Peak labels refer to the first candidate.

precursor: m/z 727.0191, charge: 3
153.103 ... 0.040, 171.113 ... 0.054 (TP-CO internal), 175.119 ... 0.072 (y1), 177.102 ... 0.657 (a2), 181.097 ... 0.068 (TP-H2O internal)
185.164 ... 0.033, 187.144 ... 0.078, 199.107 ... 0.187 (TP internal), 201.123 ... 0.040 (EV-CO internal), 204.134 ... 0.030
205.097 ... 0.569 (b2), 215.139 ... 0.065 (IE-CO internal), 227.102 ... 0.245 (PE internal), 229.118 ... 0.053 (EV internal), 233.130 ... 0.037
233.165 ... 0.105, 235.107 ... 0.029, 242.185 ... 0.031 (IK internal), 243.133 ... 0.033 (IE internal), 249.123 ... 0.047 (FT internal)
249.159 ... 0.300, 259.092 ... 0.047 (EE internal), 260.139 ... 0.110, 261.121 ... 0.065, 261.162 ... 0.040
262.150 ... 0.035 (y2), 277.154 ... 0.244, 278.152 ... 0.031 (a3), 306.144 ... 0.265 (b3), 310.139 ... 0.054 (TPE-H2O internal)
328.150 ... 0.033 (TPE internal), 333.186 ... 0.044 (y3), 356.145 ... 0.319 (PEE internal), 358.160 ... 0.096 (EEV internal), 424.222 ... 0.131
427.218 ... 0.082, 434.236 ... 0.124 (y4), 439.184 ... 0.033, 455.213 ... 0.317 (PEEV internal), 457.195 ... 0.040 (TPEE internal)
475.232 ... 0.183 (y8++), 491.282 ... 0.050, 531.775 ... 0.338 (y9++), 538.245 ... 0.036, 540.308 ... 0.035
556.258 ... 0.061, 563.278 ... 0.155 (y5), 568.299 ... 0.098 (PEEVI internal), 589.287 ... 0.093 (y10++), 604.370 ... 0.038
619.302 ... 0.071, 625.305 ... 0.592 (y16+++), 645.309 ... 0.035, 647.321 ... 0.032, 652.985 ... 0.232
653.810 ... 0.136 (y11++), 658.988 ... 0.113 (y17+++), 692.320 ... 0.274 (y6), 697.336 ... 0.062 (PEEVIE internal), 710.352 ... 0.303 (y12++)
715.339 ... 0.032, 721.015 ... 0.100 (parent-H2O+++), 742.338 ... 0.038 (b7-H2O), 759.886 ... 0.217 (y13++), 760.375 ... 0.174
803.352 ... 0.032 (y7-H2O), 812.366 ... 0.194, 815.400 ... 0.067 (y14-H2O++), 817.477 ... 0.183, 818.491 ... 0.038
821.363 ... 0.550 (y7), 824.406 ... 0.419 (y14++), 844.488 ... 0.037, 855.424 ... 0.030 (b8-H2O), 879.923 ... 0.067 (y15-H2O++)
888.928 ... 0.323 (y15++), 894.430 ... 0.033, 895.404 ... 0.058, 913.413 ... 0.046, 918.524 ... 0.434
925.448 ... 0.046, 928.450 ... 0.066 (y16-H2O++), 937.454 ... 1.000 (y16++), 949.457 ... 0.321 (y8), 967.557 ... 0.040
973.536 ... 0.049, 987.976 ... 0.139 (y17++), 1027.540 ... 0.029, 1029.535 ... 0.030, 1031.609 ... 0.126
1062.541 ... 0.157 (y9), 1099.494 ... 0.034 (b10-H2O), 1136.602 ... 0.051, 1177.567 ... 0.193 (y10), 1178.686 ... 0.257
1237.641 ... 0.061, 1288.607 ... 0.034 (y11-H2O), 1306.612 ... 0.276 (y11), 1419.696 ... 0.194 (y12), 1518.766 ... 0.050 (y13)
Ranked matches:
- GFTPEEVIEDIKEEETASR (prob. 99%)
Calculated mass: 2178.0328 Da | Error: +1.2 ppm | Bonds covered: 17 of 18 | Species: Aquifex aeolicus | Stretches of unproven order: G1-F2

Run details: In terms of species, the sample is from Aquifex aeolicus. The sample: strain: VF5; material: cells; medium: SME mineral medium with thiosulfate under H2/CO2; time: late exponential phase; extract: total protein extract (5% SDS), S-Trap digestion. The sample was digested using trypsin. Instrument: Q Exactive (fragmentation by HCD).